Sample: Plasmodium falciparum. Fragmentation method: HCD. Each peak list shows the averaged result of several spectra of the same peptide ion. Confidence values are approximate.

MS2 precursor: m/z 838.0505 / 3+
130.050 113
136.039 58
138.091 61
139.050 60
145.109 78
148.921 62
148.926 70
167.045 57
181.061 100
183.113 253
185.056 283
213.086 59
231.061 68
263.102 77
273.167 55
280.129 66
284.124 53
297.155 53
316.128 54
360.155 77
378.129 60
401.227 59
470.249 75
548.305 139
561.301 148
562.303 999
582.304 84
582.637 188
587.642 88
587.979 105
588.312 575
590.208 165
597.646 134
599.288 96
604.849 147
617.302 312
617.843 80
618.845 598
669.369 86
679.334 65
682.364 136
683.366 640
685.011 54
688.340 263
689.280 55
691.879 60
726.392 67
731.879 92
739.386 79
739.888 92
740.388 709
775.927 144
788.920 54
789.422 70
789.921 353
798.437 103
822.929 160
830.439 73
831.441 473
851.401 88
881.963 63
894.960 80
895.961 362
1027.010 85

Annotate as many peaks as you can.
145.109 [intact tag]; 231.061 [internal-DD]; 263.102 [internal-FD]; 273.167 [b1]; 378.129 [internal-FDD]; 401.227 [b2]; 470.249 [b3-H2O]; 562.303 [b7++]; 599.288 [b4-H2O]; 617.302 [b4]; 618.845 [b8++]; 683.366 [b9++]; 688.340 [b5]; 731.879 [b10-NH3++]; 740.388 [b10++]; 789.921 [b11++]; 831.441 [b12-H3PO4++]; 851.401 [b6]; 895.961 [b13-H3PO4++]; 1027.010 [b15-H3PO4++]

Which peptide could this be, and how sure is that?
1. (+144.10)-QQSEAYK(+144.10)IENVT(+79.97)EFDDEV | 0.99

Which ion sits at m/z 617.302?
The peak at m/z 617.302 is the ion b4, which here means the first 4 residues (QQSE), charge 1+.

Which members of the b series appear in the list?
b1, b2, b4, b5, b6, b7, b8, b9, b10 and b11.